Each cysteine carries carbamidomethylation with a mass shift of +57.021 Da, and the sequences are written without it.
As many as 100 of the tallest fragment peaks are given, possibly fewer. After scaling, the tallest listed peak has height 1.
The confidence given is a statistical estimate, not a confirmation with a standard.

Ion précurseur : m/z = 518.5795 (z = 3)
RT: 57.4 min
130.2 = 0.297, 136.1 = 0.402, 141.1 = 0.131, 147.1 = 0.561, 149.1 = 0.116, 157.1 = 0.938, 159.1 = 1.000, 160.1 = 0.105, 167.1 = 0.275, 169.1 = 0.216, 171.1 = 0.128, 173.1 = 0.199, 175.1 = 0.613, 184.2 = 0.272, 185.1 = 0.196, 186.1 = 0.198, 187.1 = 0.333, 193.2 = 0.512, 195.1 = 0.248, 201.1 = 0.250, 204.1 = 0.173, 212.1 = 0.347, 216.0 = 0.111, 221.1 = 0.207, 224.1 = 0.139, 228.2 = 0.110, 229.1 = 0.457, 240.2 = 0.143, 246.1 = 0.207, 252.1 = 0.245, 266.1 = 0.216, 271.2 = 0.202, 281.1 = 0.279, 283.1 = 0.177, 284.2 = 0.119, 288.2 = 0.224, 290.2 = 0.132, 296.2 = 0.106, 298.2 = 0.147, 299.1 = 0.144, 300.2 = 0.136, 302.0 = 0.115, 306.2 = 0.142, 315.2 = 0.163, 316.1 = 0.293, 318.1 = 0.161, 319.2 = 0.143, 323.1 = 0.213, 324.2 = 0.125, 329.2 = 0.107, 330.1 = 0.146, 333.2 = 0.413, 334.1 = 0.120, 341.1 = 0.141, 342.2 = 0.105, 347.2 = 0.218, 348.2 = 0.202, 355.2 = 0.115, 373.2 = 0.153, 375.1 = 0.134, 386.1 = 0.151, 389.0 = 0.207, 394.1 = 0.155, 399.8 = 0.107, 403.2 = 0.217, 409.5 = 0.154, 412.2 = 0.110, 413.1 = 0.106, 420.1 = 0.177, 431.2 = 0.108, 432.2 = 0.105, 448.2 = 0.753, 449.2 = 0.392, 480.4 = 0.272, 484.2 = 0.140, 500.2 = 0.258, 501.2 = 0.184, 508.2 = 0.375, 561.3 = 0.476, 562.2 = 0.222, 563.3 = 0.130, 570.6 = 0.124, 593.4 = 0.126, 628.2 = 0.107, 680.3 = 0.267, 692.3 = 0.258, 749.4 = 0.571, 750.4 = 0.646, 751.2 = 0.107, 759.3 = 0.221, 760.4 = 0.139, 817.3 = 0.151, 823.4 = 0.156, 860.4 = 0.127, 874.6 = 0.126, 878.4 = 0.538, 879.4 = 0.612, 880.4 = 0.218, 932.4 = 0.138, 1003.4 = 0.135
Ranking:
1. NNAGGHAN(+0.98)HSLFWK 98%
Mods: deamidation on N8
Molecular formula: C69H96N22O20
Monoisotopic mass: 1552.7171 Da
Bonds covered: 8 of 13
Protein's organism: Escherichia coli
Assignments:
147.1,y1
159.1,Imm-W
201.1,a2
229.1,b2
283.1,b3-NH3
315.2,y2-H2O
316.1,y2-NH3
333.2,y2
593.4,y4
680.3,y5
817.3,y6
932.4,y7
1003.4,y8

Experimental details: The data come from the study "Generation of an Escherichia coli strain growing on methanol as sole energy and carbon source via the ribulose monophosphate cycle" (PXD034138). Taxonomy: Escherichia coli. The study compares the proteome of an ancestral methanol-dependent Escherichia coli strain (BW25113 ΔfrmA ΔtpiA expressing mdh, hps and phi) grown on methanol plus pyruvate with that of an evolved synthetic methylotroph grown on methanol alone. Five biological replicate cultures per strain were harvested at mid-exponential phase and analysed by label-free proteomics. The sample: material: cells. Enzymatic digestion was performed using trypsin. Which instrument? Orbitrap Fusion Lumos. Expect fragment mass errors of up to 0.5 m/z.